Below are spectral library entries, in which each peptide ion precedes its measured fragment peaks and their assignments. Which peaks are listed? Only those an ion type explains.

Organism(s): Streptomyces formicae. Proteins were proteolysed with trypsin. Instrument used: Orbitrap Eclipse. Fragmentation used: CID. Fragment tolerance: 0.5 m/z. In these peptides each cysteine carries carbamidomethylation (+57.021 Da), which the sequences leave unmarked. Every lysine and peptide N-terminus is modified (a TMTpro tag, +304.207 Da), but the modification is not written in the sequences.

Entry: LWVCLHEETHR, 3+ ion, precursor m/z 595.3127
404.7 73 y6^2
413.2 27 y3
418.3 21 b1
461.2 17 y7^2
541.2 26 y8^2
542.2 77 y4
557.3 48 b6^2
586.3 74 b2-H2O
589.3 41 p-H2O^3
604.4 50 b2
621.8 55 b7^2
671.3 91 y5
686.4 42 b8^2
703.5 71 b3
704.5 16 b3 isotope
791.3 19 y6-NH3
805.3 43 b10^2
808.4 100 y6
809.4 24 y6 isotope
863.5 58 b4
921.4 23 y7
922.4 16 y7 isotope
976.5 44 b5
977.5 20 b5 isotope
1081.5 17 y8
Estimated probability: 0.99